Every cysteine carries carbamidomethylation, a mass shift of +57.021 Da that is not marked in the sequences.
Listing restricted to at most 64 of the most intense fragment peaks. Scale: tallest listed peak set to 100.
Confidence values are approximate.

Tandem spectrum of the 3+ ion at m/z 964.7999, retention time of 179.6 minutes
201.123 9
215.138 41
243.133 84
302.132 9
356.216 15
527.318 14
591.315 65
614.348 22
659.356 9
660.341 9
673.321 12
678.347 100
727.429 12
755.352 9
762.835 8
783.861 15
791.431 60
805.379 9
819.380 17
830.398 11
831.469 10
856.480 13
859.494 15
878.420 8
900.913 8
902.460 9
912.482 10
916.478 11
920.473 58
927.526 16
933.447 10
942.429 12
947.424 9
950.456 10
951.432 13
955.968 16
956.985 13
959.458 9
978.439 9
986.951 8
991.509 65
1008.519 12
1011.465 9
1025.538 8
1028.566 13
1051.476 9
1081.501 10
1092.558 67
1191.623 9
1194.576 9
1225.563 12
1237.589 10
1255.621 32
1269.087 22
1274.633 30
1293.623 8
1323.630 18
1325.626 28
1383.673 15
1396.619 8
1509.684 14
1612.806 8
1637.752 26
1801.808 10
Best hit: LELSSQNVHWEGEGAYTAEISPSM(ox)LK
Estimated confidence: 0.90
Chemical formula: C126H194N32O44S | Monoisotopic mass: 2891.3647 Da | Intensity explained: 78% | Backbone bonds with an ion: 16 of 25 | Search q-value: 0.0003 | Residues the ladder does not order: L1-E2, S5-V8, G12-E13, P22-K26
Peak labels:
- 591.315: y5
- 678.347: y6
- 791.431: y7
- 920.473: y8
- 991.509: y9
- 1092.558: y10
- 1255.621: y11
- 1383.673: y13
- 1011.465: y18++
- 1225.563: y22++
- 1269.087: y23++
- 1325.626: y24++
- 243.133: b2
- 356.216: b3
- 1008.519: b9
- 1194.576: b10
- 1323.630: b11
- 1509.684: b13
- 755.352: b13++
- 783.861: b14++
- 1637.752: b15
- 819.380: b15++
- 900.913: b16++
- 951.432: b17++
- 986.951: b18++
- 1051.476: b19++
- 527.318: y5-CH4SO
- 614.348: y6-CH4SO
- 660.341: y6-H2O
- 727.429: y7-CH4SO
- 856.480: y8-CH4SO
- 902.460: y8-H2O
- 1028.566: y10-CH4SO
- 1191.623: y11-CH4SO
- 1293.623: y24-CH4SO++
- 942.429: b17-H2O++
- 978.439: b18-NH3++
- 215.138: a2
- 201.123: int(LS)
- 302.132: int(TAE)

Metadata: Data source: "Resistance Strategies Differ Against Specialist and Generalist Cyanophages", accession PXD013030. Recorded for this sample: organism: Synechococcus; treatment: cyanophage infection. The proteins underwent trypsin digestion. MS instrument: Q Exactive | fragmentation: HCD.